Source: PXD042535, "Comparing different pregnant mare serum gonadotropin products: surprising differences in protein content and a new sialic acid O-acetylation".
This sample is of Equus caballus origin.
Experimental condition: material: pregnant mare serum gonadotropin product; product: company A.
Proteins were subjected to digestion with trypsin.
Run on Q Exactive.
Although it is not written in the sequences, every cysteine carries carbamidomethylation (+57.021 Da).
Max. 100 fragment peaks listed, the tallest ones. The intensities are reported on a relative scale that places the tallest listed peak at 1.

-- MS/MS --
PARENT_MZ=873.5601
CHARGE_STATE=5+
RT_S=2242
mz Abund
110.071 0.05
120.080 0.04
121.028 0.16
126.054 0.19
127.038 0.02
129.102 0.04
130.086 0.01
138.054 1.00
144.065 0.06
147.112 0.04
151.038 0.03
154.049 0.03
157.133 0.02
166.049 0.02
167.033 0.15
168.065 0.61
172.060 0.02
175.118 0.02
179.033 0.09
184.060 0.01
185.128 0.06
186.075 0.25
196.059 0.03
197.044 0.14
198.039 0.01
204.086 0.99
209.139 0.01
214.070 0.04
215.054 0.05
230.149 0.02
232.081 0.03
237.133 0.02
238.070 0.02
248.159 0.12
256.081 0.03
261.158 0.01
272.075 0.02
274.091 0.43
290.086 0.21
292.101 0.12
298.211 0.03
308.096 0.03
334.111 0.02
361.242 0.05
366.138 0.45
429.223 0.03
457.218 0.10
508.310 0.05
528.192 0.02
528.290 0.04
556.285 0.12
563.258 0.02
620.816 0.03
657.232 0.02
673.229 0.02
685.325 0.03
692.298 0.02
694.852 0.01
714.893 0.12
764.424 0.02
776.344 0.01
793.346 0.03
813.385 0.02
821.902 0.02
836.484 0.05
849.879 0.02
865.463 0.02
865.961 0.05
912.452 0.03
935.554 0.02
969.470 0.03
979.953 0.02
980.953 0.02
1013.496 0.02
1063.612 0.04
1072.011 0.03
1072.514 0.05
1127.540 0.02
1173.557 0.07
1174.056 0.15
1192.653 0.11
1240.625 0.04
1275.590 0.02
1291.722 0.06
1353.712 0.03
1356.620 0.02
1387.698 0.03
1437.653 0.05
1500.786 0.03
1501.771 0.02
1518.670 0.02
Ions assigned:
120.080	imm(F)
138.054	HexNAc fragment
144.065	HexNAc fragment
157.133	a2
168.065	HexNAc-2H2O
175.118	y1
185.128	b2
186.075	HexNAc-H2O
204.086	HexNAc
261.158	int(LF)
274.091	NeuAc-H2O
290.086	NeuGc-H2O
292.101	NeuAc
298.211	b3
308.096	NeuGc
366.138	HexHexNAc
528.192	Hex2HexNAc
563.258	y4
657.232	HexHexNAcNeuAc
692.298	y5
776.344	y13^2
793.346	y6
849.879	y14^2
979.953	y16^2
1072.011	Y0^2
1072.514	Y0^2+i
1173.557	Y1^2
1174.056	Y1^2+i
Peptide call: IALFFCADKAN[+2220.7674]VTEEQMR, probable
Formula: C177H283N31O91S2; Mass error: -6.2 ppm; Backbone bonds with an ion: 8 of 17; Protein match: Lipocalin/cytosolic fatty-acid binding domain-containing protein (LOC100050100, A0A9L0RPN5); Position in protein: 140-157; Stretches of unproven order: I1-A2, C6-V12, E15-M17